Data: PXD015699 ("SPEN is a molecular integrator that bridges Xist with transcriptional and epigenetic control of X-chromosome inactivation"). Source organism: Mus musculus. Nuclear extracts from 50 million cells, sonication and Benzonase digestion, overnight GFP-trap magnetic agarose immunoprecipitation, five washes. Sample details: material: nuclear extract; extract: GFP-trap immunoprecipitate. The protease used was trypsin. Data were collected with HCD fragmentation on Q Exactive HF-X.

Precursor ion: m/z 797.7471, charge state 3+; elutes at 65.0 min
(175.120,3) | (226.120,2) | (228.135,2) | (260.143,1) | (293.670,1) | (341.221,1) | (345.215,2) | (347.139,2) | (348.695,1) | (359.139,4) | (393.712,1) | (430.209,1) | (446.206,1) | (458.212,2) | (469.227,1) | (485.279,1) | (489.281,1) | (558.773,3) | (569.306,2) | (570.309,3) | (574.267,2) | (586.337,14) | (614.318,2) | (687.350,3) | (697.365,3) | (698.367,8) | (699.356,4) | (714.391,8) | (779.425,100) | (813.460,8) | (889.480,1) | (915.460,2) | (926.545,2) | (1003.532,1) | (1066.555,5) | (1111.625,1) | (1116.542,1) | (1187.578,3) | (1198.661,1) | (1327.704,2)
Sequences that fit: {"MKPEELVSKELSMWTEKPTK": "about even"}
Assignments:
260.143,b2
345.215,y3
889.480,y7
1066.555,y18²⁺